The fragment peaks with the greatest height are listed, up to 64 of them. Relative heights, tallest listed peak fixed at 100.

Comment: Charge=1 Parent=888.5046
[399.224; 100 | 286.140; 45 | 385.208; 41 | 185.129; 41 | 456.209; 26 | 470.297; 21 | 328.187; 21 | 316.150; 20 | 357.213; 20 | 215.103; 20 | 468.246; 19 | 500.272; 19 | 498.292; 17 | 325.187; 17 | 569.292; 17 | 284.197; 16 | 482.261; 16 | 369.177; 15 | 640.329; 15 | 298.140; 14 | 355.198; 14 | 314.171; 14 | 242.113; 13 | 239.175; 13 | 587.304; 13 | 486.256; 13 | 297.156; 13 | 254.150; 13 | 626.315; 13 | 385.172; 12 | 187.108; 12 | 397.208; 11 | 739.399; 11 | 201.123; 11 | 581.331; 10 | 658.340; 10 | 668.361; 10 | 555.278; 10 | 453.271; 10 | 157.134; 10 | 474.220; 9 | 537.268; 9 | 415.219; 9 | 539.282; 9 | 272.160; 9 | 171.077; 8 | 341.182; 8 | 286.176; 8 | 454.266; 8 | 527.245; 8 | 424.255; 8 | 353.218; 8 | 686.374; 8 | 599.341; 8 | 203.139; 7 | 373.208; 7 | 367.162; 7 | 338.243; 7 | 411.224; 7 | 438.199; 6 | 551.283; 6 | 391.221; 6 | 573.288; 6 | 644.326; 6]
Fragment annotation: 203.139 y2, 391.221 y4, 185.129 b2, 284.197 b3, 399.224 b4, 498.292 b5, 599.341 b6, 686.374 b7, 272.160 y3-18, 373.208 y4-18, 587.304 y6-18, 581.331 b6-18, 668.361 b7-18, 739.399 b8-18, 157.134 a2, 470.297 a5, 286.140 int(AVD), 298.140 int(DVT-18), 314.171 int(VDV), 316.150 int(DVT), 385.208 int(AVDV), 415.219 int(VDVT)
Peptide matches:
1) IAVDVTSAL, 95%
Modifications: none
Formula: C39H69N9O14
Bonds covered: 6 of 8
Precursor neutral mass: 887.497 Da
Residues the ladder does not order: I1-A2, A8-L9

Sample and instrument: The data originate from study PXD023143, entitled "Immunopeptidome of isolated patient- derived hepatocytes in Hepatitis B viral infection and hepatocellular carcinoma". Sample organism: Homo sapiens. Sample details: extract: HLA-I bound peptides (immunoprecipitation). No digest: the peptides were measured without adding a protease. MS instrument: Orbitrap Fusion Lumos | fragmentation: HCD.